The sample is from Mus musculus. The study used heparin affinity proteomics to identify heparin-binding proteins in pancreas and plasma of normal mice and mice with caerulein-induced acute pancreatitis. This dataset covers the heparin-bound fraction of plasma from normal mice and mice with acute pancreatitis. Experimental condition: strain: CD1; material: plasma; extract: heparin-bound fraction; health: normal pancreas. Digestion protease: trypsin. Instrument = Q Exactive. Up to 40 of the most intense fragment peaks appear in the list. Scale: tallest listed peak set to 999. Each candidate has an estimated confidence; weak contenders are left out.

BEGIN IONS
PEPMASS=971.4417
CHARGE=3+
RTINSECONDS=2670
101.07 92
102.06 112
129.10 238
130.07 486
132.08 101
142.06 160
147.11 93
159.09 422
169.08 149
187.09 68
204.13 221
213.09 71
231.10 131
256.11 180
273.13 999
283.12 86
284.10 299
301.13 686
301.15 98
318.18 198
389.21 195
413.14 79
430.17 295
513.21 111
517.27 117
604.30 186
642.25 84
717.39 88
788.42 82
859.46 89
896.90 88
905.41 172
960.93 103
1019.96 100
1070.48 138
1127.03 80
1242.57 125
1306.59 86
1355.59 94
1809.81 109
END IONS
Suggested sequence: NWETEITTQPDGGKAENC[Carbamidomethyl]AALSGAANGK plus a sodium ion in place of a proton (+21.982 Da), site not determined
Chance of being right: 0.90
Protein: Tetranectin (Clec3b, P43025); Residues: 156-183
Annotation:
mz,ion
101.07,Q immonium
102.06,E immonium
129.10,y1-H2O
147.11,y1
159.09,W immonium
204.13,y2
213.09,internal PD
231.10,internal ET
273.13,a2
283.12,b2-H2O
284.10,b2-NH3
301.13,b2
301.15,y3-NH3
318.18,y3
389.21,y4
413.14,b3-NH3
430.17,b3
513.21,b4-H2O
517.27,y6
604.30,y7
642.25,b5-H2O
717.39,y8
788.42,y9
859.46,y10
896.90,y19-NH3++
905.41,y19++
960.93,y20-NH3++
1019.96,y21++
1070.48,y22++
1127.03,y23++
1306.59,y26++
1355.59,y14
1809.81,y19